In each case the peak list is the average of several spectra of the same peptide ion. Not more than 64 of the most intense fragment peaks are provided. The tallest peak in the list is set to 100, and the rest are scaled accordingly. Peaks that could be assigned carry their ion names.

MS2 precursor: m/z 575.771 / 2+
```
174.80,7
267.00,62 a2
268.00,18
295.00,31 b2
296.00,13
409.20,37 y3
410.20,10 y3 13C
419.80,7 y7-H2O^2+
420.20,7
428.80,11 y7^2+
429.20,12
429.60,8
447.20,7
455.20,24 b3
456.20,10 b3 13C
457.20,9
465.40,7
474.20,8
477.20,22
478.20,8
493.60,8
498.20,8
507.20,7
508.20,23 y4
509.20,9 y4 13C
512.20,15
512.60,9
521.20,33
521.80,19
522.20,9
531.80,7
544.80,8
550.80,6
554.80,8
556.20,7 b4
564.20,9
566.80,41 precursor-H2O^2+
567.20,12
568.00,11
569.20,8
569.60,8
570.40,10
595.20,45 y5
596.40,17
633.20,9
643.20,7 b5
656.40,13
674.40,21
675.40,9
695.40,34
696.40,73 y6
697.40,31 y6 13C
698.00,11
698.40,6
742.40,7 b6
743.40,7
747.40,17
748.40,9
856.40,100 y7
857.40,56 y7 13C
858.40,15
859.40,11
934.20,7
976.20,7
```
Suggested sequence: FFC[+57.0215]TSVYAR, probability 0.99
Chemical formula: C53H75N13O14S; Monoisotopic mass: 1149.5277 Da; Protein match: Uricase (uox, Q6DG85); Residues: 183-191; Protein's organism: Danio rerio; Stretches of unproven order: Y7-R9

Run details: Source species: Danio rerio. The fragmentation method was CID. Fragment m/z values are accurate only to about 0.5.